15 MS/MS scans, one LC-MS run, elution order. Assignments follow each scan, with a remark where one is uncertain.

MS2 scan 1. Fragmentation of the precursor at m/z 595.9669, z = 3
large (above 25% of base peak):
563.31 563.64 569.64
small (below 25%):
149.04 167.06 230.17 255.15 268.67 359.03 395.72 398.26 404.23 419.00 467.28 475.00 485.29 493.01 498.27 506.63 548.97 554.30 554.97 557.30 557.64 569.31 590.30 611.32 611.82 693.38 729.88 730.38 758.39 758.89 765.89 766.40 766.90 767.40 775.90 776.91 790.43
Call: [TMT6plex]-PAS[Phospho]PESTPRPGQPR (0.90)
Observed mass: 1784.879 Da
Marked peaks:
  230.17 whole tag
  255.15 y2-NH3+
  395.72 y7-NH3++
  398.26 b2+
  404.23 y7++
  467.28 b3-H3PO4+
  498.27 y9++
  554.30 y5+
  563.31 precursor-H3PO4+++
  611.32 y11++
  611.82 y11++ iso1
  693.38 b5-H3PO4+
  790.43 y7-NH3+

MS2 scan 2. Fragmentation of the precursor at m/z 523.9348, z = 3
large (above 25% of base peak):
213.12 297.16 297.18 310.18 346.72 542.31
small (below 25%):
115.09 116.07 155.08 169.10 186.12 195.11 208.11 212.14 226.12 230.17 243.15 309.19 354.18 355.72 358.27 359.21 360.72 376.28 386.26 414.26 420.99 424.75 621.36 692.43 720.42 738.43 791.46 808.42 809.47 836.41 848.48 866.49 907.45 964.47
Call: [TMT6plex]-GVSS[Phospho]PVAGPAQPPP (0.85); alternatively [TMT6plex]-GVS[Phospho]SPVAGPAQPPP (0.10)
The peaks do not settle the modification site.
Observed mass: 1568.783 Da
Marked peaks for the first candidate:
  116.07 y1+
  195.11 y2-H2O+
  213.12 y2+
  226.12 AGP internal
  230.17 whole tag
  297.16 PAQ internal
  310.18 y3+
  354.18 GPAQ internal
  358.27 a2+
  386.26 b2+
  542.31 b4-H3PO4+
  738.43 b6-H3PO4+
  808.42 a6+
  809.47 b7-H3PO4+
  836.41 b6+
  866.49 b8-H3PO4+
  907.45 b7+
  964.47 b8+

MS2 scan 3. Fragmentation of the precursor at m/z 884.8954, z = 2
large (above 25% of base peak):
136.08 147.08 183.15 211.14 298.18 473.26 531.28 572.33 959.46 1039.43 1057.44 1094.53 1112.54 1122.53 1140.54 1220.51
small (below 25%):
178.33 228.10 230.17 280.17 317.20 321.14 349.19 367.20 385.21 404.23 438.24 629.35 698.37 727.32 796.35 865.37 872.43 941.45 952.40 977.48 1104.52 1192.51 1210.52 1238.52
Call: [TMT6plex]-SSS[Phospho]VGSSSSYPISSAG (0.95)
Observed mass: 1767.776 Da
Marked peaks:
  136.08 imm Y
  147.08 y2+
  183.15 PI-CO internal
  211.14 PI internal
  230.17 whole tag
  280.17 PIS-H2O internal
  298.18 PIS internal
  317.20 b1+
  321.14 y4+
  385.21 PISS internal
  404.23 b2+
  473.26 b3-H3PO4+
  531.28 y6+
  572.33 b4-H3PO4+
  629.35 b5-H3PO4+
  727.32 b5+
  796.35 b6-H2O+
  977.48 b9-H3PO4+
  1057.44 b9-H2O+
  1140.54 b10-H3PO4+
  1210.52 a10+
  1220.51 b10-H2O+
  1238.52 b10+

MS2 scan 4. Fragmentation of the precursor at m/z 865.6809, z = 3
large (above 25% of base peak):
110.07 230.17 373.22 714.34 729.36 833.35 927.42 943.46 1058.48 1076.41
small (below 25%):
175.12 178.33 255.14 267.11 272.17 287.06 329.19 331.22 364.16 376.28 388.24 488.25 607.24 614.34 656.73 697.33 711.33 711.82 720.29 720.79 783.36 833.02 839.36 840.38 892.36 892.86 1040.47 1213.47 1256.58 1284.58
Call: [TMT6plex]-TGPEDVDDPQ[Deamidated]HC[Methylthio]SGS[Phospho]PEDTPR (0.90)
Observed mass: 2594.021 Da
Marked peaks:
  110.07 imm H
  175.12 y1+
  230.17 whole tag
  255.14 y2-NH3+
  267.11 Q[Deamidated]H internal
  272.17 y2+
  287.06 HC[Methylthio] internal
  331.22 b1+
  364.16 PQ[Deamidated]H internal
  373.22 y3+
  388.24 b2+
  488.25 y4+
  607.24 y11-H3PO4++
  614.34 b4+
  711.33 b11++
  714.34 y6+
  720.29 y13-H3PO4++
  720.79 y13-H3PO4++ iso1
  729.36 b5+
  783.36 y7-H3PO4+
  833.02 precursor-H3PO4+++
  833.35 precursor-H3PO4+++ iso1
  840.38 y8-H3PO4+
  892.36 b15-H3PO4++
  892.86 b15-H3PO4++ iso1
  927.42 y9-H3PO4+
  943.46 b7+
  1040.47 b8-H2O+
  1058.48 b8+
  1076.41 y10-H3PO4+
  1213.47 y11-H3PO4+
  1256.58 a10+
  1284.58 b10+

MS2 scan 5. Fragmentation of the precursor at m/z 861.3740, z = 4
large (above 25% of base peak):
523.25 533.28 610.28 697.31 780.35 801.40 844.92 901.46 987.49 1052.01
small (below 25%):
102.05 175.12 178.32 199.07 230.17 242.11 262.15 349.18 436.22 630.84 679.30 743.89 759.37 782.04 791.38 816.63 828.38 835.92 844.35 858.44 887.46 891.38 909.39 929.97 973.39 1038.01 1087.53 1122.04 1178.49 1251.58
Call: [TMT6plex]-SSEPEVFVRPQ[Deamidated]DS[Phospho]IGDEASEEM[Oxidation]SSSSSSR (0.90)
Observed mass: 3441.467 Da
Marked peaks:
  102.05 imm E
  175.12 y1+
  230.17 whole tag
  262.15 y2+
  349.18 y3+
  436.22 y4+
  523.25 y5+
  533.28 b3+
  610.28 y6+
  630.84 b9++
  679.30 y7-H2O+
  697.31 y7+
  743.89 b11++
  759.37 b5+
  780.35 y8-CH4SO+
  801.40 b12++
  835.92 b13-H3PO4++
  844.35 y8+
  858.44 b6+
  909.39 y9-CH4SO+
  973.39 y9+
  1122.04 b19-H3PO4++

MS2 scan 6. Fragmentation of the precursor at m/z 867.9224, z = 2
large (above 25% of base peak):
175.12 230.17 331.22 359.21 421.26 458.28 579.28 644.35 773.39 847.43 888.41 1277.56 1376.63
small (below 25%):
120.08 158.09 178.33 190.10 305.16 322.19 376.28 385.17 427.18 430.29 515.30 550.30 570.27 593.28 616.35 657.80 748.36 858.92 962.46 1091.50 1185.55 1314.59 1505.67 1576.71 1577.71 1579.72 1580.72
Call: [TMT6plex]-EVGEEN[Ammonia-loss]VSEEVFR (0.70); alternatively something unlisted (0.30)
Observed mass: 1733.830 Da
Marked peaks:
  120.08 imm F
  158.09 y1-NH3+
  175.12 y1+
  230.17 whole tag
  305.16 y2-NH3+
  322.19 y2+
  331.22 a1+
  359.21 b1+
  421.26 y3+
  430.29 a2+
  458.28 b2+
  515.30 b3+
  550.30 y4+
  616.35 a4+
  644.35 b4+
  748.36 y6-H2O+
  773.39 b5+
  847.43 y7-H2O+
  858.92 precursor-H2O++
  962.46 y8+
  1091.50 y9+
  1185.55 b9+
  1277.56 y11+
  1314.59 b10+
  1376.63 y12+

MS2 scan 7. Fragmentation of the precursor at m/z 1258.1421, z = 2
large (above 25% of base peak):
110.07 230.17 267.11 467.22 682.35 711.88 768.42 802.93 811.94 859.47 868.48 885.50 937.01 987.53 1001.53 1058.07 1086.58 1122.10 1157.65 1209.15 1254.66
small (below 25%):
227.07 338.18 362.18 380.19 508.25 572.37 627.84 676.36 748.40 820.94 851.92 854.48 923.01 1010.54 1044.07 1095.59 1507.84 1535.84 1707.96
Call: [TMT6plex]-SVRPTDSNVS[Phospho]PAISIHEIGAVG (0.95)
Observed mass: 2514.270 Da
Marked peaks:
  110.07 imm H
  230.17 whole tag
  267.11 HE internal
  338.18 SIH internal
  362.18 IHE-H2O internal
  380.19 IHE internal
  467.22 SIHE internal
  572.37 b3+
  676.36 b11-H3PO4++
  682.35 y7+
  711.88 b12-H3PO4++
  768.42 b13-H3PO4++
  811.94 b14-H3PO4++
  851.92 b14-H2O++
  868.48 b6-NH3+
  885.50 b6+
  937.01 b16-H3PO4++
  1001.53 b17-H3PO4++
  1058.07 b18-H3PO4++
  1086.58 b8+
  1122.10 b20-H3PO4++
  1209.15 precursor-H3PO4++
  1254.66 b10-H3PO4+
  1535.84 b13-H3PO4+

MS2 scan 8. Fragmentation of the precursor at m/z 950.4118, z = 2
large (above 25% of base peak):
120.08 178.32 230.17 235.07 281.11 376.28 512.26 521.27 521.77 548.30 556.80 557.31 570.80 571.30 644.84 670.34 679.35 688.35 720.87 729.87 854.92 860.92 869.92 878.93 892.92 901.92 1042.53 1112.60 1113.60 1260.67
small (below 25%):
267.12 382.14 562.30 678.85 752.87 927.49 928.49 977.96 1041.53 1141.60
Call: [TMT6plex]-RAGAEGSS[Phospho]NVFSM[Oxidation]FD (0.60); alternatively [TMT6plex]-RAGAEGS[Phospho]SNVFSM[Oxidation]FD (0.30)
The peaks do not settle the modification site.
Observed mass: 1898.809 Da
Marked peaks for the first candidate:
  120.08 imm F
  230.17 whole tag
  281.11 y2+
  521.27 b9-H3PO4++
  521.77 b9-H3PO4++ iso1
  570.80 b10-H3PO4++
  927.49 b8-H3PO4+
  928.49 b8-H3PO4+ iso1
  1041.53 b9-H3PO4+

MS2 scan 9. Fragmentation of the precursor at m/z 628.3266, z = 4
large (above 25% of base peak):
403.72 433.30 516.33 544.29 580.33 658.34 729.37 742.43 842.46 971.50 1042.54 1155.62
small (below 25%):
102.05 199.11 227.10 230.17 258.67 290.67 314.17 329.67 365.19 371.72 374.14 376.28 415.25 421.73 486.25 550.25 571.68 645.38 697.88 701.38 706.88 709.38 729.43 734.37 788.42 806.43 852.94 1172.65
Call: NAENAIEALK[TMT6plex]EYEPEM[Oxidation]GK[TMT6plex] (0.90)
Observed mass: 2509.277 Da
Marked peaks:
  102.05 imm E
  230.17 whole tag
  258.67 y3-CH4SO++
  290.67 y3++
  314.17 AIE internal
  371.72 y5-CH4SO++
  374.14 PEM[Oxidation] internal
  376.28 y1+
  403.72 y5++
  433.30 y2+
  516.33 y3-CH4SO+
  580.33 y3+
  645.38 y4-CH4SO+
  697.88 b11-H2O++
  706.88 b11++
  709.38 y4+
  742.43 y5-CH4SO+
  788.42 b12++
  806.43 y5+
  852.94 b13++

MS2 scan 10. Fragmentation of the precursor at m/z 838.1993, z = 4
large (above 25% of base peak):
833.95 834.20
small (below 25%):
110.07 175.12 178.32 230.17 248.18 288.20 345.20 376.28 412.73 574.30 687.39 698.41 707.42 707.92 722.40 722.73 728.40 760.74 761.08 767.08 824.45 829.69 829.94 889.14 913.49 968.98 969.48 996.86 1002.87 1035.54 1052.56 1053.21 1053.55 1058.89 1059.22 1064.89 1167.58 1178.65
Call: [TMT6plex]-DTQLHLDDALRGQDD[Dehydrated]LK[TMT6plex]EQLAMVER (0.10); alternatively [TMT6plex]-DTQLHLDDALRGQD[Dehydrated]DLK[TMT6plex]EQLAMVER (0.10); alternatively [TMT6plex]-DTQLHLDDALRGQDDLK[TMT6plex]E[Dehydrated]QLAMVER (0.05); alternatively [TMT6plex]-DTQLHLDDALRGQDDLK[TMT6plex]EQLAMVE[Dehydrated]R (0.05); alternatively something unlisted (0.70)
The peaks do not settle the modification site.
Observed mass: 3348.768 Da
Marked peaks for the first candidate:
  110.07 imm H
  175.12 y1+
  230.17 whole tag
  345.20 b1+
  412.73 b5++
  574.30 b3+
  687.39 b4+
  728.40 y17+++
  824.45 b5+
  1035.54 b7-NH3+
  1052.56 b7+
  1059.22 b24+++
  1167.58 b8+

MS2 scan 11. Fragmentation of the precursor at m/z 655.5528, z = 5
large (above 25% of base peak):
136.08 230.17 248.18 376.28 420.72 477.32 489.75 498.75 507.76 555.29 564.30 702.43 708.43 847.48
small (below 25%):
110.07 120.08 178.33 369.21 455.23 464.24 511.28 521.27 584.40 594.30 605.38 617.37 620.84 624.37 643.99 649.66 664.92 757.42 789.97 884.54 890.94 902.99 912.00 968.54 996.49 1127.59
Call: [TMT6plex]-SHGLTDSSLLLEDYSSK[TMT6plex]LS[Phospho]PQTK[TMT6plex] (0.98)
Observed mass: 3272.728 Da
Marked peaks:
  110.07 imm H
  136.08 imm Y
  230.17 whole tag
  376.28 y1+
  420.72 b6++
  455.23 b7-H2O++
  464.24 b7++
  477.32 y2+
  498.75 b8-H2O++
  507.76 b8++
  511.28 b3+
  555.29 b9-H2O++
  564.30 b9++
  605.38 y3+
  620.84 b10++
  624.37 b4+
  664.92 y8-H3PO4++
  702.43 y4+
  708.43 y9-H3PO4++
  757.42 y9++
  789.97 y10-H3PO4++
  847.48 y11-H3PO4++
  884.54 y6-H3PO4+
  912.00 y12-H3PO4++
  968.54 y13-H3PO4++
  996.49 b8-H2O+
  1127.59 b9+

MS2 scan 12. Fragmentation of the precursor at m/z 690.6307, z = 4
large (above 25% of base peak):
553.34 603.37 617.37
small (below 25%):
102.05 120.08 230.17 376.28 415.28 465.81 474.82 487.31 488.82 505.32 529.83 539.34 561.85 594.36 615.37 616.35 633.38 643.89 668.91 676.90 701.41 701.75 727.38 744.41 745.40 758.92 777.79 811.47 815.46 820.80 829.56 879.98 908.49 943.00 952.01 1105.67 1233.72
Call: [TMT6plex]-TK[TMT6plex]LEQQ[Ammonia-loss]VDDLEGSLEQEK[TMT6plex] (0.30); alternatively something unlisted (0.70)
Observed mass: 2758.494 Da
Marked peaks:
  102.05 imm E
  230.17 whole tag
  376.28 y1+
  465.81 b4++
  487.31 y2-H2O+
  505.32 y2+
  529.83 b5++
  615.37 y3-H2O+
  616.35 y3-NH3+
  633.38 y3+
  744.41 y4-H2O+
  745.40 y4-NH3+
  943.00 b13++

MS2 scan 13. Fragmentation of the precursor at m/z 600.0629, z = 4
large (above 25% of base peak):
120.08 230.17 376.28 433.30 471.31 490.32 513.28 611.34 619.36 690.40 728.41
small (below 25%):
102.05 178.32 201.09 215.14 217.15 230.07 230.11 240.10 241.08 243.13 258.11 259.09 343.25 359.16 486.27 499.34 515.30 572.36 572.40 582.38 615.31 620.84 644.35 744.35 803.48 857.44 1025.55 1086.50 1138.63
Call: [TMT6plex]-LQQEIS[Phospho]DLTEQIAEGGK[TMT6plex] (0.99)
Observed mass: 2396.222 Da
Marked peaks:
  102.05 imm E
  201.09 AE internal
  215.14 LT internal
  217.15 y2++
  230.11 QE-CO internal
  230.17 whole tag
  240.10 QE-H2O internal
  243.13 EI internal
  258.11 QE internal
  343.25 b1+
  359.16 TEQ internal
  376.28 y1+
  433.30 y2+
  471.31 b2+
  490.32 y3+
  619.36 y4+
  690.40 y5+
  728.41 b4+
  803.48 y6+
  1025.55 b7-H3PO4+
  1138.63 b8-H3PO4+

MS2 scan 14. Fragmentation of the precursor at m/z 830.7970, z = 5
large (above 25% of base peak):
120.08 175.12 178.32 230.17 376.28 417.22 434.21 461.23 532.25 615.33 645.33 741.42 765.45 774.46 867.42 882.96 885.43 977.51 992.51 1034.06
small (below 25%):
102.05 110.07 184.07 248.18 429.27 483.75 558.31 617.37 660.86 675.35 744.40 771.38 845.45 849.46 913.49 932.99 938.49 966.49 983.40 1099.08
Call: [TMT6plex]-AGAEGS[Phospho]SNVFSM[Oxidation]FDQTQIQEFK[TMT6plex]EAFTVIDQNR as its M+1 isotope (0.40); alternatively [TMT6plex]-AGAEGSS[Phospho]NVFSM[Oxidation]FDQTQIQEFK[TMT6plex]EAFTVIDQNR as its M+1 isotope (0.35); alternatively [TMT6plex]-AGAEGS[Phospho]SNVFSM[Oxidation]FDQTQ[Deamidated]IQEFK[TMT6plex]EAFTVIDQNR (0.05); alternatively [TMT6plex]-AGAEGS[Phospho]SNVFSM[Oxidation]FDQ[Deamidated]TQIQEFK[TMT6plex]EAFTVIDQNR (0.05)
Observed mass: 4148.949 Da (M+1 peak)
Marked peaks for the first candidate:
  102.05 imm E
  120.08 imm F
  175.12 y1+
  230.17 whole tag
  417.22 y3+
  429.27 b3+
  532.25 y4+
  558.31 b4+
  615.33 b5+
  645.33 y5+
  744.40 y6+
  771.38 b7-H3PO4+
  845.45 y7+
  885.43 b8-H3PO4+
  913.49 y13++
  977.51 y14++
  983.40 b8+
  992.51 y8+
  1034.06 y15++

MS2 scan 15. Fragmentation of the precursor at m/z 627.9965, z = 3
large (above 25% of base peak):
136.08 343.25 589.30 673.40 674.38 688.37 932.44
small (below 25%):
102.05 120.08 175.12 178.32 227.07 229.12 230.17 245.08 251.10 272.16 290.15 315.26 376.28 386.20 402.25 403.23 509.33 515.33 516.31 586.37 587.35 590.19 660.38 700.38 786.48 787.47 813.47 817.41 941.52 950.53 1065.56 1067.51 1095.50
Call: [TMT6plex]-LPC[Methylthio]VEDYLSAILN[Deamidated]R (0.99)
Observed mass: 1880.968 Da
Marked peaks:
  102.05 imm E
  136.08 imm Y
  175.12 y1+
  227.07 ED-H2O internal
  229.12 VE internal
  230.17 whole tag
  245.08 ED internal
  272.16 LSA internal
  290.15 y2+
  315.26 a1+
  343.25 b1+
  386.20 y3-NH3+
  403.23 y3+
  516.31 y4+
  587.35 y5+
  589.30 b3+
  590.19 PC[Methylthio]VED internal
  660.38 a4+
  674.38 y6+
  688.37 b4+
  787.47 y7+
  817.41 b5+
  932.44 b6+
  950.53 y8+
  1065.56 y9+
  1067.51 a7+
  1095.50 b7+

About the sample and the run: Material from Mus musculus was analysed. Sample details: strain: C57BL/6J; material: quadriceps muscle; extract: TiO2 phosphopeptide enrichment (acetyl-lysine flow-through); sex: male; mixed groups: young, aged, aged + Corylin, pooled reference. Enzymatic digestion was performed using trypsin. What were the spectra measured on? Orbitrap Fusion Lumos.